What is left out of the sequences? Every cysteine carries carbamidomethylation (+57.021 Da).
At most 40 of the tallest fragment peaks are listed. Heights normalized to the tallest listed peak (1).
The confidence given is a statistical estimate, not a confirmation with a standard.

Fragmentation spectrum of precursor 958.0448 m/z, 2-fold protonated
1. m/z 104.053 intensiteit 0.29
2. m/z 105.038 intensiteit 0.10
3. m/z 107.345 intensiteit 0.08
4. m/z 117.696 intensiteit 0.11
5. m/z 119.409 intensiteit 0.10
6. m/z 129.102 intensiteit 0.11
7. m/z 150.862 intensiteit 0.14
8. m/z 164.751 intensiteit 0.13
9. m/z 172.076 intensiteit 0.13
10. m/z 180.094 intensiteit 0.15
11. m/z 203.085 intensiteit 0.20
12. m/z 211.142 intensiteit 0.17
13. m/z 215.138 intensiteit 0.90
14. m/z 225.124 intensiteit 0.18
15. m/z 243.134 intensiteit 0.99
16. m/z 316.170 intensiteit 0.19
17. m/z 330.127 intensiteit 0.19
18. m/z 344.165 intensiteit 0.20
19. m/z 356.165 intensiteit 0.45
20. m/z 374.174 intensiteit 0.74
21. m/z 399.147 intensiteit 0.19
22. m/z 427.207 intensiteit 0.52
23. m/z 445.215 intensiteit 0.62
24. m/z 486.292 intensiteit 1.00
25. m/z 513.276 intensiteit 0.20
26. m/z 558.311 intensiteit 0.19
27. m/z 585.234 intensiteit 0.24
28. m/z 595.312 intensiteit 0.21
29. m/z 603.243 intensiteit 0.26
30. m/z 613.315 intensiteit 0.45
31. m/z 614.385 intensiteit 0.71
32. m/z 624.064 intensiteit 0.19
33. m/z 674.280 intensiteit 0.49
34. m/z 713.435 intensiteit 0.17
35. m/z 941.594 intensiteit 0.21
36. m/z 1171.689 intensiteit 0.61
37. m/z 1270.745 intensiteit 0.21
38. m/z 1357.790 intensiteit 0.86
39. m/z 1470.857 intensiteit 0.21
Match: EIMALSVTETLIKPLEK 99%
PTMs: none | Molecular formula: C86H151N19O27S | Theoretical neutral mass: 1914.0748 Da | Error: +0.2 ppm | Intensity explained: 70% | Cleavages seen: 9 of 16
Assignments: imm M 104.053, y1-H2O+ 129.102, int MA 203.085, int PL 211.142, a2+ 215.138, b2-H2O+ 225.124, b2+ 243.134, int IMA 316.170, b3-H2O+ 356.165, b3+ 374.174, b4-H2O+ 427.207, b4+ 445.215, y4+ 486.292, y5+ 614.385, y8+ 941.594, y10+ 1171.689, y11+ 1270.745, y12+ 1357.790, y13+ 1470.857

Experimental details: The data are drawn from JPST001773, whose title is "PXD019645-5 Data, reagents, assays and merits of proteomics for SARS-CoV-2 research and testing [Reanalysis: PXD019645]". The digestion used trypsin. Note that the instrument was Orbitrap Fusion Lumos.